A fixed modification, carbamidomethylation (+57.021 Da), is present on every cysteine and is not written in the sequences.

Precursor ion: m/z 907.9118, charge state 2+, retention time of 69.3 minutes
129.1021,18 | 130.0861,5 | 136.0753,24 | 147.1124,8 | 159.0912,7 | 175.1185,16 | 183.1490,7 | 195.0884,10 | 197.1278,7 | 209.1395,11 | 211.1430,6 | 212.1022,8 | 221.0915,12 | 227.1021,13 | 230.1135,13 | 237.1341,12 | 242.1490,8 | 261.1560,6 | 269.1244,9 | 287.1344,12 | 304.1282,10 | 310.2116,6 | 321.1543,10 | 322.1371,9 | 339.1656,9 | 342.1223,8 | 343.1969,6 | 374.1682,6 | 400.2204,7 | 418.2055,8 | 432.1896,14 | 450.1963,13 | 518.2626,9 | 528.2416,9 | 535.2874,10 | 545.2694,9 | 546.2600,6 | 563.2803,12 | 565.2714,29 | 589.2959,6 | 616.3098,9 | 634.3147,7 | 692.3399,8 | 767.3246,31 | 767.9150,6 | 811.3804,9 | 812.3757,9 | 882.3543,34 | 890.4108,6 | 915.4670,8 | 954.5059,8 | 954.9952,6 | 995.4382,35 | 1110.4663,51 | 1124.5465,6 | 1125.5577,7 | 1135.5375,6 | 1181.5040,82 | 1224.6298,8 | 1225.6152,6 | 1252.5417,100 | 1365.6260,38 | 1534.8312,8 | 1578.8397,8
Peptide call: YGTQLAADIDSDFGGER [almost certain]
Mods: none | Molecular formula: C77H115N21O30 | Theoretical neutral mass: 1813.8119 Da | Precursor error: -1.6 ppm | Intensity explained: 68% | Cleavages seen: 12 of 16 | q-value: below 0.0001 | Observed mass: 1813.809 Da | Residues the ladder does not order: Y1-G2, S11-D12, G14-E16
Matched peaks: 175.1185 -> y1; 418.2055 -> y4; 565.2714 -> y5; 767.3246 -> y7; 882.3543 -> y8; 995.4382 -> y9; 1110.4663 -> y10; 1181.5040 -> y11; 1252.5417 -> y12; 1365.6260 -> y13; 221.0915 -> b2; 322.1371 -> b3; 450.1963 -> b4; 563.2803 -> b5; 634.3147 -> b6; 287.1344 -> y2-NH3; 304.1282 -> b3-H2O; 432.1896 -> b4-H2O; 545.2694 -> b5-H2O; 546.2600 -> b5-NH3; 616.3098 -> b6-H2O; 535.2874 -> a5; 212.1022 -> internal TQ-H2O; 230.1135 -> internal TQ; 242.1490 -> internal QL; 343.1969 -> internal TQL; 400.2204 -> internal GTQL; 136.0753 -> imm. Y

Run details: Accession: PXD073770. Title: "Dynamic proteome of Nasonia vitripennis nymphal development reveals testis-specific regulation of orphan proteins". The sample comes from Nasonia vitripennis. enzyme=trypsin. Instrument: Q Exactive HF.